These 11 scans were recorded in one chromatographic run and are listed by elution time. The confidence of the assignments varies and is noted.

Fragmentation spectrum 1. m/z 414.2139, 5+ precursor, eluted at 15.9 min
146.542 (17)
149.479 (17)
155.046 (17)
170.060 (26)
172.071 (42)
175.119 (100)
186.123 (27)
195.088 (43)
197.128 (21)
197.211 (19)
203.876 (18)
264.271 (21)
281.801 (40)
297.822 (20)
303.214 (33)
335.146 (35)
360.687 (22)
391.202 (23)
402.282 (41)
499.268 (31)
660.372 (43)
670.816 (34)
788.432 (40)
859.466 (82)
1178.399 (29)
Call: AGNVKDGMQLGHAQEEVKR - probable, 90%
Formula: C85H143N29O29S
Peak labels: internal-GN = 172.071 | y1 = 175.119 | internal-GH = 195.088 | y2 = 303.214 | y3 = 402.282 | y5 = 660.372 | y6 = 788.432 | y7 = 859.466

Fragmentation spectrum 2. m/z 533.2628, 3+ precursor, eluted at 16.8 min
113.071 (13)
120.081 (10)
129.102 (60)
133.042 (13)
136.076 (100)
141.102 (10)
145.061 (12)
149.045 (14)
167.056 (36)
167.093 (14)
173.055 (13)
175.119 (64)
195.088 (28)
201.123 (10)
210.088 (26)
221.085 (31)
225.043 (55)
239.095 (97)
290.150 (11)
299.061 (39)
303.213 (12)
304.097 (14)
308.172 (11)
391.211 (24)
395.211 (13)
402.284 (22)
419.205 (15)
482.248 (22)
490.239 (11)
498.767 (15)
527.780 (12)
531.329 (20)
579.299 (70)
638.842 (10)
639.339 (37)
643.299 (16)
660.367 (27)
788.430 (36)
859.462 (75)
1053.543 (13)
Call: DGMQLGHAQEEVKR - secure, 99%
Formula: C65H108N22O23S
Peak labels: a2 = 145.061 | b2 = 173.055 | y1 = 175.119 | y2 = 303.213 | b3 = 304.097 | internal-LGH = 308.172 | y3 = 402.284 | y8 2+ = 498.767 | y4 = 531.329 | y11-H2O 2+ = 638.842 | y11-NH3 2+ = 639.339 | y5 = 660.367 | y6 = 788.430 | y7 = 859.462 | y9 = 1053.543

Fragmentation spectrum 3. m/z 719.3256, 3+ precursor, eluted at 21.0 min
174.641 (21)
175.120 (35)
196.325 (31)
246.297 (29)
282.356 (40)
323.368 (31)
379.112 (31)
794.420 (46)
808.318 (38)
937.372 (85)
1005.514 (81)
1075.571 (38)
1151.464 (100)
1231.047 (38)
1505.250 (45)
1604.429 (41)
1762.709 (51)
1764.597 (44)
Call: SGGGRYDDEVDPNSEQFRK - uncertain, 60%
Peak labels: y6 = 794.420 | b8 = 808.318 | b9 = 937.372 | y8 = 1005.514 | b11 = 1151.464

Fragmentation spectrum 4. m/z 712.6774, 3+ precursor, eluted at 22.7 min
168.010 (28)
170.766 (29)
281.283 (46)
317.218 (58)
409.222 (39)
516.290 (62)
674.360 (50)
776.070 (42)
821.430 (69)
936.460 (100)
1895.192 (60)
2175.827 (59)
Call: LTGHHETSSIHDFSAGVANR - probable, 90%
Formula: C90H138N30O31
Peak labels: b4 = 409.222 | y5 = 516.290 | y7 = 674.360 | y8 = 821.430 | y9 = 936.460

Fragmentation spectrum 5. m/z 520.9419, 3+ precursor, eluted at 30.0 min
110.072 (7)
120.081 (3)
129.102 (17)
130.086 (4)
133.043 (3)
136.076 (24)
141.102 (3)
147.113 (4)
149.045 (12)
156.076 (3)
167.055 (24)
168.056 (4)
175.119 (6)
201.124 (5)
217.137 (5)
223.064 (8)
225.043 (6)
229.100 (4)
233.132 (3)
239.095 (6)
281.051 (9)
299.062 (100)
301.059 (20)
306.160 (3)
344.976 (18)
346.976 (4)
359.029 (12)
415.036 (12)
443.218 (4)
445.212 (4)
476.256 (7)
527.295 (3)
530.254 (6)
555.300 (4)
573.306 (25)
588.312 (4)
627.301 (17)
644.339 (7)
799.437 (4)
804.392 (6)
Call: M(+15.99)QKEISALAPPTMK - probable, 90%
Formula: C67H117N17O21S2
Peak labels: y1-H2O = 129.102 | y1-NH3 = 130.086 | y1 = 147.113 | y4 = 476.256 | y5-H2O = 555.300 | y5 = 573.306 | y6 = 644.339 | b7 = 804.392

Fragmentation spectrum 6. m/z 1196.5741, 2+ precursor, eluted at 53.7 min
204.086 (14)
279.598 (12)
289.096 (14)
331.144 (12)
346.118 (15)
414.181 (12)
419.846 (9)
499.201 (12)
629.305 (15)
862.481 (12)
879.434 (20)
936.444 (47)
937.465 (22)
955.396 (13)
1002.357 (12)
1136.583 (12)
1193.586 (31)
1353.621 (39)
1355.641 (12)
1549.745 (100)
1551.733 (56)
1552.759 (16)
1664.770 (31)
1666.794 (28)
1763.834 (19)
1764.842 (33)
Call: GIC(+57.02)QGIVDPVC(+57.02)GSIGPGSAQTYR - probable, 90%
Formula: C100H162N30O34S2
Peak labels: internal-C(+57.02)Q = 289.096 | b3 = 331.144 | internal-C(+57.02)QG = 346.118 | internal-PVC(+57.02)G = 414.181 | b5-NH3 = 499.201 | b6 = 629.305 | y8 = 879.434 | y9 = 936.444 | y11 = 1136.583 | y12 = 1193.586 | y13 = 1353.621 | y15 = 1549.745 | y16 = 1664.770 | y17 = 1763.834 | y17 isotope = 1764.842

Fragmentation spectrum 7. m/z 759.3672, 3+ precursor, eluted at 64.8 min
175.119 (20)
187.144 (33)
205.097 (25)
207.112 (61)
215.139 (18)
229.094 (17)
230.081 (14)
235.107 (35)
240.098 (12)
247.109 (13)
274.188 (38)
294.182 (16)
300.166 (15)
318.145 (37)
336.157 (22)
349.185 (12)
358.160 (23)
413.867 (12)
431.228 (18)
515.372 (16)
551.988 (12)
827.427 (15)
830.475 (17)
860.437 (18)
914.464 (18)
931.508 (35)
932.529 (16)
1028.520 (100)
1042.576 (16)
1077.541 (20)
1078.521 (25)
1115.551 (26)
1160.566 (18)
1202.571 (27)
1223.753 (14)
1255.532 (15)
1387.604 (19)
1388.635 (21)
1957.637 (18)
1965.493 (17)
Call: AYTLLGGNVYM(+15.99)YSFEEKFK - probable, 90%
Formula: C107H154N22O31S
Peak labels: a2 = 207.112 | internal-GGN = 229.094 | b2 = 235.107 | y2 = 294.182 | b3-H2O = 318.145 | b3 = 336.157 | b4-H2O = 431.228 | y6 = 827.427 | y7 = 914.464 | y8 = 1077.541 | y9-CH4SO = 1160.566 | y10 = 1387.604

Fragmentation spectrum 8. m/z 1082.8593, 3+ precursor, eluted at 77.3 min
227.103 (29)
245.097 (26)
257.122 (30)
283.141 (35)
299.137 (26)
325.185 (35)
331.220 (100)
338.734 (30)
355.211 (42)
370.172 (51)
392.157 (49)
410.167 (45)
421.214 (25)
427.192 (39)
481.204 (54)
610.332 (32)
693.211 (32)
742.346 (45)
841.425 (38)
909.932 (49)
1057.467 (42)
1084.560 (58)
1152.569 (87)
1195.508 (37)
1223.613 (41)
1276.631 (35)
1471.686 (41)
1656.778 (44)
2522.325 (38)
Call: VLDPESTVIAIFPSPM(+15.99)M(+15.99)YAGPTEVQWHAK - uncertain, 60%
Peak labels: y3 = 355.211 | b8 = 841.425 | y10 = 1152.569 | y11 = 1223.613

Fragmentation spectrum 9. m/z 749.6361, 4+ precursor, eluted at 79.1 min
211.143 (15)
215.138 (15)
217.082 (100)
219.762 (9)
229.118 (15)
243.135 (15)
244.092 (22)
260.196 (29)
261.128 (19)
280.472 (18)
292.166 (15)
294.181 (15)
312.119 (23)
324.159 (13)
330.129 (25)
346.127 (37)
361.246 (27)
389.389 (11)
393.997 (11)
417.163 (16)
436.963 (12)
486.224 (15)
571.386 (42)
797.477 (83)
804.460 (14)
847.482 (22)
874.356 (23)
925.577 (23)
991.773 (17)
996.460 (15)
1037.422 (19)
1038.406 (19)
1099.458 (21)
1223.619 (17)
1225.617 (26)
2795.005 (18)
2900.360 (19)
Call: SEEAEFYKDLLDQLELM(+15.99)KPEPITIK - probable, 90%
Formula: C135H215N29O45S
Peak labels: internal-PI = 211.143 | internal-IT = 215.138 | b2 = 217.082 | internal-DL = 229.118 | internal-LE = 243.135 | internal-DQ = 244.092 | y2 = 260.196 | internal-LM(+15.99) = 261.128 | internal-YK = 292.166 | internal-EEA-H2O = 312.119 | internal-PEP = 324.159 | internal-EEA = 330.129 | b3 = 346.127 | y3 = 361.246 | b4 = 417.163 | internal-DQLE = 486.224 | y5 = 571.386 | y7 = 797.477 | y8 = 925.577 | b9 = 1099.458

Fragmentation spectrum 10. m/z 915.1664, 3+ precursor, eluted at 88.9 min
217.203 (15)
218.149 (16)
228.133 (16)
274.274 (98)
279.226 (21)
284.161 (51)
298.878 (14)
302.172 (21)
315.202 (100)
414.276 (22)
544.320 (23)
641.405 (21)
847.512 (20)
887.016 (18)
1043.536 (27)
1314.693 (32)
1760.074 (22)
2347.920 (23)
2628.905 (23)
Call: STLITDGSSPINLFNTASGLIGGLVPAK - uncertain, 60%
Peak labels: y2 = 218.149 | internal-IGG = 228.133 | b3-H2O = 284.161 | b3 = 302.172 | y3 = 315.202 | y4 = 414.276 | y7 = 641.405

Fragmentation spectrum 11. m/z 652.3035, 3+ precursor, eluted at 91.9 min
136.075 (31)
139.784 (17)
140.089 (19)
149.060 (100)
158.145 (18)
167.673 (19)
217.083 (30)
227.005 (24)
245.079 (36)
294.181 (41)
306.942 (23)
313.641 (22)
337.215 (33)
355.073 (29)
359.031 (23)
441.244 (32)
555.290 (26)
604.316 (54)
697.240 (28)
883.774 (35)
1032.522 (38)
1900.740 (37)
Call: DSTDYDIIDEAIYFFK - probable, 90%
Formula: C91H127N17O31
Peak labels: immonium Y = 136.075 | y2 = 294.181 | y3 = 441.244 | y4 = 604.316 | b6 = 697.240 | y8 = 1032.522

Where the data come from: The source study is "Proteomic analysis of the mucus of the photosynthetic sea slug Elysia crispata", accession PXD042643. The sample originates from Elysia crispata. The study characterises the protein composition of mucus secreted by the photosynthetic sea slug Elysia crispata. Mucus was collected from laboratory-reared adults as three pooled samples (seven animals each) to assess sampling reproducibility and annotate mucus protein functions. Mucus extracted in Tris/urea/SDS buffer, reduced, alkylated, acetone-precipitated; SDS-PAGE, in-gel trypsin digestion; nanoLC (EASY-Spray C18, 120 min gradient) on Q Exactive Orbitrap MS/MS. Conditions of this sample: material: mucus; time: adult. Peptides were generated by digestion with trypsin. Instrument and fragmentation method: Q Exactive, HCD.